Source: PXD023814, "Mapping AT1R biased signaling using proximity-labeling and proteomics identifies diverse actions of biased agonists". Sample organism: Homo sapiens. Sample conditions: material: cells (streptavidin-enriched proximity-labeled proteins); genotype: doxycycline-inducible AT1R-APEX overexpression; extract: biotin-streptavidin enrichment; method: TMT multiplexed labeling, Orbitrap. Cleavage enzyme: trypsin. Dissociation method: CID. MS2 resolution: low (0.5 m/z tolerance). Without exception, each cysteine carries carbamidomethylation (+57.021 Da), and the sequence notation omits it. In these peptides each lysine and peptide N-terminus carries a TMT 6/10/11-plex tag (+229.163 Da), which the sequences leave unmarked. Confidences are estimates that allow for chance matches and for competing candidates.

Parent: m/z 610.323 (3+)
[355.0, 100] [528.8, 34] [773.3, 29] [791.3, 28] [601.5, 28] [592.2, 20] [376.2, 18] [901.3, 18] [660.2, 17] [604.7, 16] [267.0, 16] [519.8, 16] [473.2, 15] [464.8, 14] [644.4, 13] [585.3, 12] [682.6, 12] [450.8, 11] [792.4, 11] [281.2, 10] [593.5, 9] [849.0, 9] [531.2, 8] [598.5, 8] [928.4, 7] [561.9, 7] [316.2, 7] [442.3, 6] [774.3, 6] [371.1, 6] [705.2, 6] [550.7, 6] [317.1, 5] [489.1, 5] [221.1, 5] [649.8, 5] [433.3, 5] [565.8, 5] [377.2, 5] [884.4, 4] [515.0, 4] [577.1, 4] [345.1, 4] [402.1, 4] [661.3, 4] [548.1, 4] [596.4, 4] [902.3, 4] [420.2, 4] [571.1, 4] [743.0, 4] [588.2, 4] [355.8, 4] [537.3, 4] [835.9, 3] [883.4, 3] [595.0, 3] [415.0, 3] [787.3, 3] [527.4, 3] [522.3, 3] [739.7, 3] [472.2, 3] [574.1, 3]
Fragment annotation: 402.1: y(3) +NLR | 660.2: y(5) +EE | 773.3: y(6) +I | 901.3: y(7) +Q | 593.5: y(9)++ +FH | 345.1: b(1) +D | 644.4: b(3) +WL | 791.3: b(4) +F | 928.4: b(5) +H | 464.8: b(5)++ | 528.8: b(6)++ +Q | 585.3: b(7)++ +I | 519.8: y(8)++ or b(6)-H2O++ | 661.3: y(5) iso1 | 774.3: y(6) iso1 | 792.4: b(4) iso1 | 902.3: y(7) iso1
Shortlist:
- DWLFHQIEENLR - 99%
PTMs: only the fixed ones | Formula: C81[13C]4H126N21[15N]O23 | Calculated mass: 1827.9471 Da | Share of listed intensity explained: 36% | Bond coverage: 7 of 11 | Species: Homo sapiens | Observed mass: 1827.947 Da